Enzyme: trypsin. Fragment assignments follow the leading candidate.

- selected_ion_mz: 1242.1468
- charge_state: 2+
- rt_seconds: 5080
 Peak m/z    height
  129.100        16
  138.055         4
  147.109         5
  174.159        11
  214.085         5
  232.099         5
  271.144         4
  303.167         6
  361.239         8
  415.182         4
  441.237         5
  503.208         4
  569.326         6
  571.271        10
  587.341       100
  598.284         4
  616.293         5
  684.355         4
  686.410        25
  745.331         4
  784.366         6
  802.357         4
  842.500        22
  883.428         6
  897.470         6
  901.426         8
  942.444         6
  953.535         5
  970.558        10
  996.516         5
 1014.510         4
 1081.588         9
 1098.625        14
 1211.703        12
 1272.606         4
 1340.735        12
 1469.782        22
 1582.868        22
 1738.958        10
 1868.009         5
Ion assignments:
  214.085 b3-H2O
  361.239 y3
  415.182 int(N[Deamidated]GIE)
  441.237 int(PETI)
  503.208 b6
  569.326 y5-H2O
  587.341 y5
  598.284 b7-H2O
  616.293 b7
  686.410 y6
  745.331 b8
  802.357 b9
  842.500 y8
  883.428 b10-H2O
  901.426 b10
  953.535 y9-NH3
  970.558 y9
  1014.510 b11
  1081.588 y10-NH3
  1098.625 y10
  1211.703 y11
  1272.606 b13
  1340.735 y12
  1469.782 y13
  1582.868 y14
  1738.958 y16
  1868.009 y17
Best match: SSGVN[Deamidated]GIEGVIEEIQQGVVPETIK - 0.95
PTMs: deamidation on N5 | Molecular formula: C107H179N27O40 | Share of listed intensity explained: 80% | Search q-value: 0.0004 | Neutral mass: 2482.279 Da | Order taken from the database: S1-G6, G17-V18, P20-E21, T22-K24